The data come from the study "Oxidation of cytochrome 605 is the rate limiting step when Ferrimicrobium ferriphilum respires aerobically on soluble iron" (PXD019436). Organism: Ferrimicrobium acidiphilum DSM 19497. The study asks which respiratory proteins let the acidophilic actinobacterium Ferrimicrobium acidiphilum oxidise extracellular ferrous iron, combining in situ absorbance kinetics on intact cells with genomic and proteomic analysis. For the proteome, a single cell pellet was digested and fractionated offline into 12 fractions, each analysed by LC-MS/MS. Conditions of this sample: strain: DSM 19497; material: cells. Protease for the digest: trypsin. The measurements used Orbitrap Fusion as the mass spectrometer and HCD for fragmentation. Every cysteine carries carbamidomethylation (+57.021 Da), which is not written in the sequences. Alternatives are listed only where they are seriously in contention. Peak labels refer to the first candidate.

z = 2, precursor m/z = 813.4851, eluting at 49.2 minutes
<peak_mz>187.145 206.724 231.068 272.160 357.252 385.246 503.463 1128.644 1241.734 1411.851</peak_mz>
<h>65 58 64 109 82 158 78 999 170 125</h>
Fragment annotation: 1128.64 y10; 1411.85 y13; 272.16 b3; 385.25 b4; 1241.73 b12; 187.15 a2; 357.25 a4
Putative peptide: TIGIIPIDAIFSPIR (confidence 0.90)
PTMs: none
Chemical formula: C77H128N18O20
Calculated monoisotopic mass: 1624.9552 Da
Precursor error: +0.3 ppm
Protein match: DNA-directed RNA polymerase subunit alpha (rpoA, A0A0D8FWV2)
Neutral mass: 1624.956 Da
Peptide ends: one end was not made by the enzyme
Residues the ladder does not order: T1-I2, P6-S12, P13-R15